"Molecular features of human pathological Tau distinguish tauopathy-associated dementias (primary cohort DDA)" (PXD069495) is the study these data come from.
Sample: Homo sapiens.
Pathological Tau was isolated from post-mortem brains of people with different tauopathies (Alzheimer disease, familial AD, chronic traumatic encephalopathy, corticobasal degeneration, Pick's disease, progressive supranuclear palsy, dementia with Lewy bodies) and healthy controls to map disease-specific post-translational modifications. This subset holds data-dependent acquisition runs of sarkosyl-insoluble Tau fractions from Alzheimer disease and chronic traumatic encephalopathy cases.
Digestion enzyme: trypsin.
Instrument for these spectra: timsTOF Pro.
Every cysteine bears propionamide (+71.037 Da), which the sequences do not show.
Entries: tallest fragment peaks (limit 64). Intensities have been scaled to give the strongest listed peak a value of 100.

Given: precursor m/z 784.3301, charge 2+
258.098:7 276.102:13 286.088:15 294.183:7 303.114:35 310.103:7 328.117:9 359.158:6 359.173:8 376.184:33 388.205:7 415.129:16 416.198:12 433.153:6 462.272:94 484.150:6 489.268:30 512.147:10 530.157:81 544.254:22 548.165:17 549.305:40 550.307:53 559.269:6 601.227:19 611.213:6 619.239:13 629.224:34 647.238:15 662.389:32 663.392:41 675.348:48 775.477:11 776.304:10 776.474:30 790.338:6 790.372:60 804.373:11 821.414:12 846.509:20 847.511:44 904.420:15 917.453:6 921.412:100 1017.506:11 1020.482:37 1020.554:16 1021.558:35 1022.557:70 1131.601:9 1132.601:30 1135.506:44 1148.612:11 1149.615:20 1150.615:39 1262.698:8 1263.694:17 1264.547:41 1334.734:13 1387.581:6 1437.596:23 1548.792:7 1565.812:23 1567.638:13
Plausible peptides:
1. ECEDVMDWINDK [99%]
Mods: only the fixed ones | Formula: C65H98N16O25S2 | Theoretical neutral mass: 1566.6330 Da | Mass error: +8.0 ppm | Bonds covered: 8 of 11 | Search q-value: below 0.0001 | From protein: Spectrin alpha chain, non-erythrocytic 1 (SPTAN1, Q13813)
Ions assigned: 376.184 (y3) | 489.268 (y4) | 675.348 (y5) | 790.372 (y6) | 921.412 (y7) | 1020.482 (y8) | 1135.506 (y9) | 1264.547 (y10) | 548.165 (b4) | 647.238 (b5) | 359.158 (y3-NH3) | 286.088 (b2-H2O) | 415.129 (b3-H2O) | 530.157 (b4-H2O) | 629.224 (b5-H2O) | 276.102 (a2) | 619.239 (a5) | 1567.638 (parent) | 433.153 (internal MDW)